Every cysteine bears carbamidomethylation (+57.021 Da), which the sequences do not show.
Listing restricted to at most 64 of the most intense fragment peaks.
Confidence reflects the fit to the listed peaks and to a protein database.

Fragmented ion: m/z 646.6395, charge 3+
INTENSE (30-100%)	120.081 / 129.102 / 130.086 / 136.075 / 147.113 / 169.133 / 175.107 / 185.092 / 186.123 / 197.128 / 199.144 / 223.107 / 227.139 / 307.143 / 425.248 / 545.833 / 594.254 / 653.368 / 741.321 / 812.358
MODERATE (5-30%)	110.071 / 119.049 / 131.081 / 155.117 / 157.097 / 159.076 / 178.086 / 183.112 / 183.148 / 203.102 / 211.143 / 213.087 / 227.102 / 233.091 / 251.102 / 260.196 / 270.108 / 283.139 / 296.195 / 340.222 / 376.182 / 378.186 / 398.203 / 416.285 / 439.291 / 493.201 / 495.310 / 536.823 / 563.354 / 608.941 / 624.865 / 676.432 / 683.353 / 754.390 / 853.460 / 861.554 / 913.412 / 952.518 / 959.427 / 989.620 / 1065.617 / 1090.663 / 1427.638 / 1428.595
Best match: IPDGKPENQFAFTGECK 0.99
Mods: only the fixed ones
Elemental formula: C85H128N22O28S
Calculated monoisotopic mass: 1936.8989 Da
Precursor mass error: -1.2 ppm
Explained intensity: 33%
Backbone bonds with an ion: 9 of 16
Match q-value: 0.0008
Neutral mass: 1936.897 Da
Order not fixed by the main ion series: D3-Q9, G14-E15
Matched peaks: 120.081 (Imm-F), 129.102 (y1-H2O), 130.086 (y1-NH3), 147.113 (y1), 183.148 (a2), 211.143 (b2), 270.108 (int. PDG), 307.143 (y2), 398.203 (int. PDGK), 493.201 (y4), 594.254 (y5), 608.941 (y16(3+)), 741.321 (y6), 812.358 (y7), 959.427 (y8)

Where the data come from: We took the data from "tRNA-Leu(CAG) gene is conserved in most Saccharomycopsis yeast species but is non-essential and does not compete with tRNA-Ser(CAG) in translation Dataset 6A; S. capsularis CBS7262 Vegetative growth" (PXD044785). This one is from Saccharomycopsis capsularis. Experimental condition: strain: CBS7262; material: cells; time: vegetative growth, 3 days; medium: YPD agar. Digestion protease: trypsin. Mass spectrometer: Q Exactive. Fragmentation method: HCD.